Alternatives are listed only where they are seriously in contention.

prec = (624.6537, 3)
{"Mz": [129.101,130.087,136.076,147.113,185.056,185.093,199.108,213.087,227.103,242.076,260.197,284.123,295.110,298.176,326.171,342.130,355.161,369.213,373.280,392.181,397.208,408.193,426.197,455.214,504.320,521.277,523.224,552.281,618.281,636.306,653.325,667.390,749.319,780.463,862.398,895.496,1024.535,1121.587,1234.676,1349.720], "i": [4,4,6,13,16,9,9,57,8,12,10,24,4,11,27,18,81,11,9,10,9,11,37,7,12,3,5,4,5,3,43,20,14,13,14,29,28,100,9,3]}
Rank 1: SN[Ammonia-loss]GLAPDLPEDLYMLIK
Probability correct: 75%
Observed mass: 1870.939 Da
Peak labels: y1-H2O = 129.101, y1-NH3 = 130.087, imm(Y) = 136.076, y1 = 147.113, b2 = 185.056, internal PD-CO = 185.093, internal PE-CO = 199.108, internal PD = 213.087, internal PE = 227.103, b3 = 242.076, y2 = 260.197, internal APD = 284.123, internal YM = 295.110, internal PDL = 326.171, internal PED = 342.130, b4 = 355.161, y3 = 373.280, internal DLY = 392.181, internal LAPD = 397.208, b5-H2O = 408.193, b5 = 426.197, internal DLPE = 455.214, y4 = 504.320, internal LYML = 521.277, internal DLYM = 523.224, internal PEDLY = 618.281, y5 = 667.390, internal PEDLYM = 749.319, y6 = 780.463, y7 = 895.496, y8 = 1024.535, y9 = 1121.587, y10 = 1234.676

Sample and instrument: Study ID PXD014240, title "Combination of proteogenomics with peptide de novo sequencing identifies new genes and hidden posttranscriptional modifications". The biological source of the sample is Sordaria macrospora. Recorded for this sample: strain: R19027 (wild type); genotype: wild type; genome: PRJNA391581; material: mycelium; time: 7 days; medium: BMM liquid medium; method: trypsin digestion, pH 8. Protease for the digest: trypsin.